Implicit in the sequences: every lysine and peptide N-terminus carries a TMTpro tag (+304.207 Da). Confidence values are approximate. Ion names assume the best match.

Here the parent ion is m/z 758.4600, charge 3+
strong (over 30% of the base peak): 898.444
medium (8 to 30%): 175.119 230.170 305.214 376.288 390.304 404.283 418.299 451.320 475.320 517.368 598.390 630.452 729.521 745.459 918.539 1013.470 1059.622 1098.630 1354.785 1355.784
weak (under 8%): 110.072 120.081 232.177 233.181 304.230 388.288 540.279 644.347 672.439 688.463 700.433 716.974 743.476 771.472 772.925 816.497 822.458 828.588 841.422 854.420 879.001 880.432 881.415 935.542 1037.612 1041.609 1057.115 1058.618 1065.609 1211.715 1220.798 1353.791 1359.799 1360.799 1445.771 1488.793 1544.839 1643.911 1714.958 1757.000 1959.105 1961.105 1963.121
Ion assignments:
175.119: y1
540.279: y4
841.422: y7
898.444: y8
1013.470: y9
1445.771: y10
1544.839: y11
772.925: y11++
1643.911: y12
822.458: y12++
1757.000: y13
879.001: y13++
935.542: y14++
404.283: b1
517.368: b2
630.452: b3
729.521: b4
828.588: b5
688.463: b7++
716.974: b8++
880.432: y8-H2O
881.415: y8-NH3
1041.609: b14-NH3++
376.288: a1
120.081: Imm-F
305.214: intact tag
Putative IDs:
1) VIIVVKDGPGFYTTR - almost certain
Chemical formula: C94[13C]14H175N21[15N]4O27; Matched intensity: 52%; Bonds covered: 10 of 14; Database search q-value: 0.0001; Protein match: Trifunctional enzyme subunit alpha, mitochondrial (Hadha, Q8BMS1); Organism: Mus musculus; Order not fixed by the main ion series: P9-F11, Y12-T14
Probably co-isolated: LGPQAFFK, 2+, precursor 758.46. Ions: y1 451.320, b2 475.320, y2 598.390, b4 700.433, y3 745.459, b5 771.472, y4 816.497, b6 918.539, b7 1065.609, y7 1098.630

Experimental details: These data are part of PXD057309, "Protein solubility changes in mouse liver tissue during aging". Origin (species): Mus musculus. The sample: run type: fraction series; material: liver; fraction: 15. Protease: trypsin. Note that the data were acquired on Orbitrap Exploris 480 with HCD fragmentation.